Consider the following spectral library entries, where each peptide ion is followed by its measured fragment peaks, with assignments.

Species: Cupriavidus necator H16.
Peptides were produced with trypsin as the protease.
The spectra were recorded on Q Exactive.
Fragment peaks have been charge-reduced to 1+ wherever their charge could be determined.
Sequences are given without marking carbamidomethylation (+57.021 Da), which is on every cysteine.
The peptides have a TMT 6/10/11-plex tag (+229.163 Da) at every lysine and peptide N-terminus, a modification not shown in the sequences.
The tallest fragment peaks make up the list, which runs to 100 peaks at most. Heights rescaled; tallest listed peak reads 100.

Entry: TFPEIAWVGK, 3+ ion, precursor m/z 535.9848
117.058   1; 120.082   4 = immonium F; 132.082   11;
142.066   1; 149.046   2; 159.093   100 = immonium W;
167.057   6; 170.061   5; 173.151   3;
186.129   2; 186.154   1; 187.088   10;
213.139   1; 223.065   1; 227.104   3 = internal PE;
230.130   4 = internal AW-CO; 230.172   19 = intact tag; 239.096   2;
241.135   4; 258.125   7 = internal AW; 258.162   7;
281.052   1; 287.193   1; 299.063   18;
303.224   2 = a1; 331.220   13 = b1; 343.256   1;
344.978   3; 359.031   2; 376.278   12 = y1;
432.297   3; 433.299   98 = y2; 434.263   2;
450.294   5 = a2; 460.278   2 = b2-H2O; 478.289   33 = b2;
489.361   1; 531.364   1; 532.368   44 = y3;
575.342   5 = b3; 676.389   12 = a4; 701.423   3 = y4-NH3;
703.380   2; 704.384   80 = b4; 718.447   13 = y4;
789.476   13 = a5; 816.478   1; 817.468   30 = b5;
860.510   4 = a6; 888.505   39 = b6; 916.465   1;
945.526   2; 957.526   1; 971.521   2;
998.598   2; 1046.590   2 = a7; 1069.636   6;
1070.582   3; 1074.585   5 = b7
Assignment confidence: almost certain, 99%

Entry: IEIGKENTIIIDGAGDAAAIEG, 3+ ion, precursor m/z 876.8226
101.071   2; 115.086   1 = internal AA-CO; 120.081   3;
136.076   2; 143.082   2 = internal AA; 144.077   2;
157.134   5 = internal AI-CO; 159.076   1; 173.057   2 = internal DG;
173.151   1; 175.120   2; 185.129   3 = internal AI;
186.089   2 = internal GAG; 187.072   14 = y2-H2O; 199.072   1;
199.182   2; 205.083   4 = y2; 215.140   4 = internal TI;
216.099   1 = internal NT; 226.084   1 = internal EN-H2O; 229.120   1 = internal ID;
230.171   9 = intact tag; 243.135   5 = internal EI; 244.094   8 = internal EN;
257.162   2; 258.110   1 = internal DAA; 286.140   4 = internal IDG;
301.116   6 = internal DGAG; 311.173   1; 315.132   1 = internal AGDA;
315.261   2 = a1; 318.167   3 = y3; 342.204   2 = internal IID;
343.256   4 = b1; 376.277   4; 386.169   1;
398.132   2; 416.143   7; 472.299   5 = b2;
487.181   1; 511.216   1; 529.228   3;
585.383   2 = b3; 642.314   2; 776.483   1 = b10-H2O(2+);
999.663   3 = b5; 1128.705   5 = b6; 1242.750   8 = b7;
1299.772   3; 1315.800   5 = a8; 1325.789   17 = b8-H2O;
1343.798   55 = b8; 1384.862   1; 1412.856   5;
1428.887   13 = a9; 1438.870   17 = b9-H2O; 1456.871   2;
1456.883   88 = b9; 1541.969   4 = a10; 1552.945   2 = b10-NH3;
1569.967   100 = b10; 1655.060   1 = a11; 1683.051   35 = b11;
1752.888   1; 1780.059   1 = b12-H2O; 1781.057   2 = b12-NH3;
1798.078   42 = b12; 1855.100   25 = b13; 1898.138   2 = a14;
1908.123   1 = b14-H2O; 1926.136   10 = b14; 1983.159   5 = b15;
2080.174   5 = b16-H2O; 2098.184   31 = b16; 2151.212   2 = b17-H2O;
2169.223   12 = b17; 2240.263   5 = b18; 2311.299   2 = b19
Assignment confidence: almost certain, 99%